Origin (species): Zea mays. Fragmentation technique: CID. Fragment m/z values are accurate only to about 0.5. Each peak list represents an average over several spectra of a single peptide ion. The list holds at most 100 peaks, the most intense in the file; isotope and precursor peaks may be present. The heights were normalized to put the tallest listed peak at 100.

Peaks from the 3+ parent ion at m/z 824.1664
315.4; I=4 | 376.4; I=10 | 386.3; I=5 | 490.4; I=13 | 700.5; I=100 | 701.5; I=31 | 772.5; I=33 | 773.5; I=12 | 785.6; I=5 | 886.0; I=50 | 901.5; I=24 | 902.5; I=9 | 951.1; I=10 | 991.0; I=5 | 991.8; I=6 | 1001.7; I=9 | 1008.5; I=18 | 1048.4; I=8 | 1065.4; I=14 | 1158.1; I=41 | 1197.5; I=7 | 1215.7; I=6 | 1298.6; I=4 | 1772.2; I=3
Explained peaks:
m/z 376.4: y1
m/z 490.4: y2
m/z 700.5: y4
m/z 785.6: y10^2+
m/z 951.1: y13^2+
m/z 1008.5: y14^2+
m/z 772.5: b5
m/z 901.5: b6
m/z 1215.7: b9
m/z 886.0: b12^2+
m/z 991.0: b14^2+
m/z 1048.4: b15^2+
m/z 315.4: a1
m/z 701.5: y4 isotope
m/z 773.5: b5 isotope
m/z 902.5: b6 isotope
Proposed peptide: [TMT6plex]-IINSDEVQSVVK[TMT6plex]PLNK[TMT6plex], probability 99%
Matched intensity: 79%